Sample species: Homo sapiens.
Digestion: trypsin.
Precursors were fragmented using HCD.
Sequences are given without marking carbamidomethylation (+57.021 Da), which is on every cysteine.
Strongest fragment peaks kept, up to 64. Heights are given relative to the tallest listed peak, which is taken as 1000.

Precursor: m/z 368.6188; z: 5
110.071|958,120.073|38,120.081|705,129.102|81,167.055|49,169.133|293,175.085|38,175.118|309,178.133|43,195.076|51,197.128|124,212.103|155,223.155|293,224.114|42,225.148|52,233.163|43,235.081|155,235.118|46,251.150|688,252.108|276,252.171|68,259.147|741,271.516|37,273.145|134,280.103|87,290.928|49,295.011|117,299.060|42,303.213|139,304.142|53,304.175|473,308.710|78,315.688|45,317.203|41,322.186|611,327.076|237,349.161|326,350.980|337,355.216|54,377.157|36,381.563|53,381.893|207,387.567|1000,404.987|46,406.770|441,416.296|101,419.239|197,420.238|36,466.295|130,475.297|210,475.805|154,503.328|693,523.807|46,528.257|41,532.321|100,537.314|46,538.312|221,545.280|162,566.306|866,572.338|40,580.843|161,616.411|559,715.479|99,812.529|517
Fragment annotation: {"175.12": "y1", "303.21": "y2", "416.30": "y3", "503.33": "y4", "252.17": "y4 2+", "616.41": "y5", "308.71": "y5 2+", "715.48": "y6", "812.53": "y7", "406.77": "y7 2+", "271.52": "y7 3+", "475.30": "y8 2+", "317.20": "y8 3+", "532.32": "y9 2+", "355.22": "y9 3+", "580.84": "y10 2+", "387.57": "y10 3+", "251.15": "b2", "322.19": "b3", "419.24": "b4", "566.31": "b5", "466.30": "y8-H2O 2+", "523.81": "y9-NH3 2+", "572.34": "y10-NH3 2+", "304.18": "b3-H2O", "223.16": "a2", "538.31": "a5", "169.13": "int. PV-CO", "197.13": "int. PV", "212.10": "int. PN", "224.11": "int. NH-CO", "235.12": "int. HP", "252.11": "int. NH", "349.16": "int. PNH", "545.28": "int. PNHPV", "110.07": "immonium H", "120.08": "immonium F"}
ID: HLAPFLPNHPVISLKR - 0.99
Elemental formula: C87H139N25O19; Precursor error: -5.6 ppm; Share of listed intensity explained: 79%; Protein's organism: Homo sapiens